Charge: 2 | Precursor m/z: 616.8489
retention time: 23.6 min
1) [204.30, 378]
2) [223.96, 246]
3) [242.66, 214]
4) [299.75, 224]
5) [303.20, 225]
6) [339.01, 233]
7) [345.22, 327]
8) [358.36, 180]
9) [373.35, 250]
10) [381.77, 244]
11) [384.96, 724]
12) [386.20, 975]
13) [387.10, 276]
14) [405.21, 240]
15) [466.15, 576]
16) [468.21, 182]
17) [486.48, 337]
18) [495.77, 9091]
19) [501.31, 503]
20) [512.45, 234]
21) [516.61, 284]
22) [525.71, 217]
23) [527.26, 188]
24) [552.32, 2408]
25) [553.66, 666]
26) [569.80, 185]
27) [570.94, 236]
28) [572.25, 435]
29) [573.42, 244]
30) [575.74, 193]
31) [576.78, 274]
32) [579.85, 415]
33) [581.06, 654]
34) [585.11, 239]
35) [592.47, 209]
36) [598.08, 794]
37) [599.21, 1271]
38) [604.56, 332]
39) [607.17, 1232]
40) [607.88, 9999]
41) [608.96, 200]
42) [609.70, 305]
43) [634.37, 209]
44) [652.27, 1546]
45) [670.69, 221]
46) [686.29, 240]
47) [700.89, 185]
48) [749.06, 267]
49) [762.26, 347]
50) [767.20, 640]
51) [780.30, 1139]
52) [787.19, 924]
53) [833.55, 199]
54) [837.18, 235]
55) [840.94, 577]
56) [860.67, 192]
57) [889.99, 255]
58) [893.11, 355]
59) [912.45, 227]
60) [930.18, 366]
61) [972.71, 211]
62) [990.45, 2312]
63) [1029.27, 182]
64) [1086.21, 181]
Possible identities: {"ELPIKADYVGK": "firm, 99%"}
Mods: none; Formula: C57H93N13O17; Calculated monoisotopic mass: 1231.6812 Da; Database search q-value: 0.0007; Protein: Bifunctional protein PyrR (pyrR, A0A2T5IL20); Neutral mass: 1231.683 Da; Residues the ladder does not order: P3-I4, K5-D7, V9-K11
Explained peaks:
ion	m/z
y3	303.20
y4	466.15
y9 2+	495.77
y10 2+	552.32
precursor-H2O 2+	607.88
y6 or b6	652.27
y7-H2O	762.26
b7	767.20
y7	780.30
b8-H2O	912.45
y9	990.45

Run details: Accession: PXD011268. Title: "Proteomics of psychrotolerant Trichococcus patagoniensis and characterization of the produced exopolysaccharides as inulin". The sample material stems from Trichococcus patagoniensis. Sample details: strain: DSM 18806T; material: cells; treatment: growth at 30 °C; extract: French press lysate, in-gel tryptic digest; fraction: gel slice d. Digestion enzyme: trypsin. MS2 spectra: CID, acquired on LTQ Orbitrap. Low-resolution MS/MS; allow 0.5 m/z on fragment masses.